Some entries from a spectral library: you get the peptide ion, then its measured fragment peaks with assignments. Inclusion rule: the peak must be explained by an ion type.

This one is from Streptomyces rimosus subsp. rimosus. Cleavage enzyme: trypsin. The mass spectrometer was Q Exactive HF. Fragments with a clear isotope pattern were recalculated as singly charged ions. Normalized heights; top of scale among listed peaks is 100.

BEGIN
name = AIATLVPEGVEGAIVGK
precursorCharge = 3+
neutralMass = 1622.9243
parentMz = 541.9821
157.134=100 = a2
185.129=62 = b2
129.103=56 = y1-H2O
204.136=49 = y2
528.294=35 = y11++
383.193=33 = int(VPEG)
829.484=31 = y9
284.126=29 = int(PEG)
544.349=27 = y6
242.151=27 = int(GAI)
339.205=26 = b4-H2O
187.109=25 = y2-NH3
303.204=24 = y3
673.398=23 = y7
1055.570=20 = y11
147.113=19 = y1
130.086=18 = y1-NH3
END
Confidence in the match: 0.99

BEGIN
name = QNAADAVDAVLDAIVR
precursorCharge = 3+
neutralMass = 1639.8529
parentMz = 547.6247
686.421=100 = y6
573.337=84 = y5
458.310=57 = y4
785.346=28 = b8
571.249=27 = b6
175.119=24 = y1
785.491=23 = y7
554.222=18 = b6-NH3
971.553=17 = y9
767.327=15 = b8-H2O
483.185=15 = b5-NH3
670.316=14 = b7
300.156=11 = int(LDA)
856.382=10 = b9
187.072=10 = int(AD)
500.211=10 = b5
185.165=10 = int(VL-CO)
387.272=10 = y3
856.530=9 = y8
286.141=9 = int(DAV)
553.237=8 = b6-H2O
297.120=8 = b3-NH3
215.102=8 = int(VD)
274.188=8 = y2
257.161=8 = y2-NH3
482.201=8 = b5-H2O
159.077=7 = int(AD-CO)
368.157=6 = b4-NH3
143.118=6 = int(AV-CO)
213.160=5 = int(VL)
314.146=5 = b3
258.108=5 = int(AAD)
653.290=5 = b7-NH3
229.118=5 = int(LD)
385.184=5 = b4
243.110=4 = b2
372.149=4 = int(NAAD)
399.225=4 = int(DAVL)
158.093=4 = y1-NH3
838.370=4 = b9-H2O
226.082=3 = b2-NH3
171.113=3 = int(AV)
186.088=3 = int(NA)
201.123=3 = int(LD-CO)
652.306=2 = b7-H2O
328.186=2 = int(VLD)
END
Confidence in the match: 0.99

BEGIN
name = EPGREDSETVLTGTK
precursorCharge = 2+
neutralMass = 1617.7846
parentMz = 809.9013
1489.753=100 = y14
406.231=31 = y4
305.183=20 = y3
1100.489=20 = b10
147.113=19 = y1
1082.479=17 = b10-H2O
1213.579=16 = b11
519.315=15 = y5
129.103=13 = y1-H2O
248.161=11 = y2
1001.427=10 = b9
1314.625=9 = b12
684.295=8 = b6
935.510=7 = y9
736.377=7 = y14-H2O++
983.406=7 = b9-H2O
1195.565=7 = b11-H2O
130.087=7 = y1-NH3
1185.574=6 = a11
550.751=6 = b10++
501.217=6 = b9++
1072.496=5 = a10
696.852=4 = y13++
492.214=4 = b9-H2O++
719.433=4 = y7
1371.641=4 = b13
388.219=4 = y4-H2O
1472.689=4 = b14
882.361=3 = b8-H2O
900.372=3 = b8
END
Confidence in the match: 0.99